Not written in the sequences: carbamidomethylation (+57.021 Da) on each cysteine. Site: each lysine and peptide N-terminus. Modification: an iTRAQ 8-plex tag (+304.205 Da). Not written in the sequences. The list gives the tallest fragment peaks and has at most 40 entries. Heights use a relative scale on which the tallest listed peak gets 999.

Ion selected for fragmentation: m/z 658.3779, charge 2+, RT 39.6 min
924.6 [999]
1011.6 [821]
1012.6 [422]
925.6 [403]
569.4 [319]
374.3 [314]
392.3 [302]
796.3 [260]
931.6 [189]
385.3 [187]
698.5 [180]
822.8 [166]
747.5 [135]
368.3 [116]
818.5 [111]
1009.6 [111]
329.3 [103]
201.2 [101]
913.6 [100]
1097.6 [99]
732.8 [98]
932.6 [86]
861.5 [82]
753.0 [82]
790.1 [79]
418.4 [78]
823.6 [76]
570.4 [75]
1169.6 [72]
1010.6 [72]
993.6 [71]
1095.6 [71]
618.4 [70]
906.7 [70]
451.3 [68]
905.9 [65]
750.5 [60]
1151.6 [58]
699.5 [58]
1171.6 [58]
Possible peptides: {"SPEEAIPIR": "almost certain, 99%"}
PTMs: only the fixed ones | Error: -2.9 ppm | Bonds covered: 5 of 8 | From protein: non-specific serine/threonine protein kinase (Nek1, D3ZB99) | Protein positions: 983-991
Labelled peaks:
- y(8), 924.6
- y(8) 13C, 925.6
- y(5), 569.4
- b(1), 392.3
- b(6), 931.6
- y(3), 385.3
- y(6), 698.5
- b(4), 747.5
- y(3)-NH3, 368.3
- b(5), 818.5
- b(6)-H2O, 913.6
- b(6) 13C, 932.6
- y(5) 13C, 570.4
- b(3), 618.4
- y(8)-H2O, 906.7
- y(6) 13C, 699.5

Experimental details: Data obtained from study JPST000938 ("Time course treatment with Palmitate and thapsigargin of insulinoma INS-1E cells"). Taxonomy: Rattus rattus. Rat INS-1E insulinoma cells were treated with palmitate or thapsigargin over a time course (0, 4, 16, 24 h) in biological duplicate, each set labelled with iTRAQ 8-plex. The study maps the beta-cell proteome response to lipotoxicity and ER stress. Peptides were produced with trypsin as the protease. Fragmentation: CID; instrument: LTQ Orbitrap Velos. Fragment tolerance: 0.5 m/z.